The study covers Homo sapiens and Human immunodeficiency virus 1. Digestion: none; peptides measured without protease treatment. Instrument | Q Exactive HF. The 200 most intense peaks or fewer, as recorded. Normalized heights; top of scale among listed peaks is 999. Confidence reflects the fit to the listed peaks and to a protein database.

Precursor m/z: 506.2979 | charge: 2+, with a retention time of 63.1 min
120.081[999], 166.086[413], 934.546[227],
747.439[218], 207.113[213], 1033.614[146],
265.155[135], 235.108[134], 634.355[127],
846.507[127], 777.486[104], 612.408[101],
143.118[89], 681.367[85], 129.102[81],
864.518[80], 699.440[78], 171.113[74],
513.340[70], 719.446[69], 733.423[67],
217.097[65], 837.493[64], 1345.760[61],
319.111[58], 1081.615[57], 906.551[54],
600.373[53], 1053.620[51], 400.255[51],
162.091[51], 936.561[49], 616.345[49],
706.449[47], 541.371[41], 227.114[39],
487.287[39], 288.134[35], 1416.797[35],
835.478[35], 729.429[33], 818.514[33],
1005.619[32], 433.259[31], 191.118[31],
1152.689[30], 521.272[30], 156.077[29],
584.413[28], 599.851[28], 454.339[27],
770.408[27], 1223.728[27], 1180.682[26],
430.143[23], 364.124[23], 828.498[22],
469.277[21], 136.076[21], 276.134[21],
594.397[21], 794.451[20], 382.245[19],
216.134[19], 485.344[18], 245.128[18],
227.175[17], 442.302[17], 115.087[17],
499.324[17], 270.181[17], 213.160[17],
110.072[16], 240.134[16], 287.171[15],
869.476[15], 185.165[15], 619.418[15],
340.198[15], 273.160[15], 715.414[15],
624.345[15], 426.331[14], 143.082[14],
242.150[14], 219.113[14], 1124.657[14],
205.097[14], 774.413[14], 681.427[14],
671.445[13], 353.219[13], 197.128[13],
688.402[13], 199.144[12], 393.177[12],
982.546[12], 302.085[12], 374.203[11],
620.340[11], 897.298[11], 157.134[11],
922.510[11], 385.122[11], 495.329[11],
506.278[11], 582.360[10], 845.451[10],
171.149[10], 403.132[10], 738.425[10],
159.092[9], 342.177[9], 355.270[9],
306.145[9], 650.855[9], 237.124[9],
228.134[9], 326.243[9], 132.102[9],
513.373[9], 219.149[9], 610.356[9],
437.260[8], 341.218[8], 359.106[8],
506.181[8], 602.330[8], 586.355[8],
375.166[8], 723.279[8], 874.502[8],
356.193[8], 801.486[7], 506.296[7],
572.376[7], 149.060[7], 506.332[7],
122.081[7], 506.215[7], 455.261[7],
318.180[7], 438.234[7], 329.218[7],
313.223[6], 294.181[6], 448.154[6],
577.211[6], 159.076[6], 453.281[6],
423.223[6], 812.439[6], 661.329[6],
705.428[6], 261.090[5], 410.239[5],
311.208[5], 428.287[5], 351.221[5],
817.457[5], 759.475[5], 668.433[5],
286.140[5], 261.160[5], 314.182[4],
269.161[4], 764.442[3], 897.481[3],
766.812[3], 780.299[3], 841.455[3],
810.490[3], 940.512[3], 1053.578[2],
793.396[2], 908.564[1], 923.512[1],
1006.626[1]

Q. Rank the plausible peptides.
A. FSASKIIVF
Conf.: 0.99

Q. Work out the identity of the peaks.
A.
166.086: y1
265.155: y2
619.418: y5
706.449: y6
777.486: y7
864.518: y8
235.108: b2
306.145: b3
393.177: b4
521.272: b5
634.355: b6
747.439: b7
846.507: b8
759.475: y7-H2O
217.097: b2-H2O
288.134: b3-H2O
375.166: b4-H2O
616.345: b6-H2O
729.429: b7-H2O
828.498: b8-H2O
207.113: a2
719.446: a7
818.514: a8
506.296: prec(2+)
159.076: SA internal
185.165: IV-CO internal
213.160: IV internal
216.134: SK internal
227.175: II internal
269.161: ASK-H2O internal
287.171: ASK internal
311.208: SKI-H2O internal
326.243: IIV internal
329.218: SKI internal
355.270: KII internal
374.203: SASK internal
400.255: ASKI internal
442.302: SKII internal
454.339: KIIV internal
120.081: imm. F